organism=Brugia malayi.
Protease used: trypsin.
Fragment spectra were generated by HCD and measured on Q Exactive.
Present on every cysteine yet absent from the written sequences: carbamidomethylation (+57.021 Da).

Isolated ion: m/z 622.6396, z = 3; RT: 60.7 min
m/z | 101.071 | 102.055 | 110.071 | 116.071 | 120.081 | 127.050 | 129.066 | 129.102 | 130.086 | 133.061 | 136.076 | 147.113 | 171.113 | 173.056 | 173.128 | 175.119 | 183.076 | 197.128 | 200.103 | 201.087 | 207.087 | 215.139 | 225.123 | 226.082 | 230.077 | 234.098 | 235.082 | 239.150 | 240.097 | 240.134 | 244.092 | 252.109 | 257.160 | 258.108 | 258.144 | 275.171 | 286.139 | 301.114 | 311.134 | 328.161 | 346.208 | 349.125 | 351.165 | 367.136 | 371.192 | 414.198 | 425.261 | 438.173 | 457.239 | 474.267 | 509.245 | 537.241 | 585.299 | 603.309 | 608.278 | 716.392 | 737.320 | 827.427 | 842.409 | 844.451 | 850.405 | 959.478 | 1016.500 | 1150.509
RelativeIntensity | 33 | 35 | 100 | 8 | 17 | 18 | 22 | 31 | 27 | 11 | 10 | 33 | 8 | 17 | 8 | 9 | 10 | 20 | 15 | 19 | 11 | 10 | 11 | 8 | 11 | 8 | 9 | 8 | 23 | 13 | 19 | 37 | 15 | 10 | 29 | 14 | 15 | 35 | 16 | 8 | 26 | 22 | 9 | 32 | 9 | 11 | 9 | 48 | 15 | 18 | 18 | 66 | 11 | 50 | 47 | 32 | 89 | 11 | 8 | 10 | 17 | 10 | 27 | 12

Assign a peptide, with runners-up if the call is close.
HNDAVAELGDQIEQAQK
Posterior probability: 99%

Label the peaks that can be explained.
110.071 imm(H), 737.320 b7, 537.241 b5, 603.309 y5, 438.173 b4, 608.278 b6, 252.109 b2, 102.055 imm(E), 301.114 internal NDA, 147.113 y1, 101.071 imm(Q), 367.136 b3, 716.392 y6, 129.102 y1-H2O, 258.144 y2-NH3, 1016.500 y9, 130.086 y1-NH3, 346.208 y3, 240.097 internal EQ-H2O, 349.125 b3-H2O, 201.087 internal AE, 244.092 internal DQ, 509.245 a5, 474.267 y4, 850.405 b8, 173.056 internal GD, 457.239 y4-NH3, 200.103 internal QA, 286.139 internal DAV, 257.160 y2-H2O, 275.171 y2, 1150.509 b11, 230.077 internal ND, 827.427 y7-NH3, 414.198 internal LGDQ, 585.299 y5-H2O, 844.451 y7, 183.076 internal AE-H2O, 258.108 internal EQ, 959.478 y8, 235.082 b2-NH3, 371.192 internal QIE, 171.113 internal AV, 234.098 b2-H2O, 328.161 internal QAQ

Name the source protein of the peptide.
Myosin heavy chain (Q04009), residues 1203 to 1219 (other genes whose proteins hold it: 2).